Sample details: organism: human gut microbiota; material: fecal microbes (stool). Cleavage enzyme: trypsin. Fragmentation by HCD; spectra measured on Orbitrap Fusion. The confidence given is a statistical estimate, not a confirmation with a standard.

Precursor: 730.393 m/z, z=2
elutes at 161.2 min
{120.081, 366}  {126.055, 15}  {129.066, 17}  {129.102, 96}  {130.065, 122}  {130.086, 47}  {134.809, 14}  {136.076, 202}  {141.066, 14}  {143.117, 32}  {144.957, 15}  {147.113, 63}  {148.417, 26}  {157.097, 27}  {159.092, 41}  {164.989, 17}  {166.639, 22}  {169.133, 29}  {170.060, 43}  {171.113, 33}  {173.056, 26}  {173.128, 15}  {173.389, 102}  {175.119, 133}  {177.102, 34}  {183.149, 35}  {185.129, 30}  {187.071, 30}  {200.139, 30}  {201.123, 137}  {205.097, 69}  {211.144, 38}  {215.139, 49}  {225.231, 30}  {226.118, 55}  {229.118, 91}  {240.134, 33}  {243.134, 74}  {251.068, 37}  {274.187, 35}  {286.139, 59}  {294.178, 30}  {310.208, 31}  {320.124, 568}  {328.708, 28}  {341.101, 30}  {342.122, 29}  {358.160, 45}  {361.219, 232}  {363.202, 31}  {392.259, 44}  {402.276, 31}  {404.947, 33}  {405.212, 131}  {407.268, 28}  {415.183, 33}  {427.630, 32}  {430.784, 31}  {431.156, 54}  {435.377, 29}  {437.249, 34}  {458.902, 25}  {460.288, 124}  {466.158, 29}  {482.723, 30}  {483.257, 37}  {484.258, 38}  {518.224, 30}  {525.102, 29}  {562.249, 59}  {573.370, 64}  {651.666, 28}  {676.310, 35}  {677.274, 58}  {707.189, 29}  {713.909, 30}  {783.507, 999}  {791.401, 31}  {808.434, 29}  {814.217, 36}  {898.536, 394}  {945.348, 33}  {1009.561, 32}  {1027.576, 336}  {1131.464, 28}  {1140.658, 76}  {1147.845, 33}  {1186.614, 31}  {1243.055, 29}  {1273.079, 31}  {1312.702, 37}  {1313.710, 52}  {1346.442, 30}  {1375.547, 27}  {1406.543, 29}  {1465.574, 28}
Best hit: FGDLEDPLLVSVR (0.99)
Mods: none; Cleavages seen: 11 of 12; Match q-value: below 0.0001; Neutral mass: 1458.771 Da; Order not shown by the fragments: P7-L8
Peak identities: 175.119 = y1 | 274.187 = y2 | 361.219 = y3 | 460.288 = y4 | 573.370 = y5 | 783.507 = y7 | 392.259 = y7++ | 898.536 = y8 | 1027.576 = y9 | 1140.658 = y10 | 1312.702 = y12 | 205.097 = b2 | 320.124 = b3 | 562.249 = b5 | 677.274 = b6 | 1009.561 = y9-H2O | 177.102 = a2 | 173.056 = internal GD | 183.149 = internal PL-CO | 201.123 = internal DL-CO | 211.144 = internal PL | 215.139 = internal LE-CO | 229.118 = internal DL | 243.134 = internal LE | 286.139 = internal GDL | 358.160 = internal DLE | 415.183 = internal GDLE | 120.081 = imm. F | 1313.710 = y12 13C